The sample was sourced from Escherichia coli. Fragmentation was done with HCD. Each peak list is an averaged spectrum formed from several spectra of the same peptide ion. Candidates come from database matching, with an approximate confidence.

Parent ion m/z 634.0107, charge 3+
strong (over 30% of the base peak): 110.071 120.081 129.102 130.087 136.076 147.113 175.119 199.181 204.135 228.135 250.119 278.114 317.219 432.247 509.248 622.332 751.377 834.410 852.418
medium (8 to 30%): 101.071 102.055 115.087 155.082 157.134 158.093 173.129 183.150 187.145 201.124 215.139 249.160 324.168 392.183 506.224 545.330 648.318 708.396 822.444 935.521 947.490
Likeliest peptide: VSHGQLETILNYIDIGK (high, 99%)
Calculated monoisotopic mass: 1899.0102 Da
Matched intensity: 73%
Taxon: Escherichia coli
Annotation:
136.076  imm. Y
129.102  y1-H2O
110.071  imm. H
204.135  y2
834.410  b8-H2O
147.113  y1
432.247  y4
509.248  b5
317.219  y3
130.087  y1-NH3
622.332  b6
852.418  b8
278.114  int(NY)
250.119  int(NY-CO)
751.377  b7
228.135  int(LN)
822.444  y7
102.055  imm. E
545.330  y5
187.145  int(TI-CO)
392.183  int(YID)
215.139  int(TI)
101.071  imm. Q
506.224  int(NYID)
935.521  y8
708.396  y6
947.490  b9-H2O
324.168  b3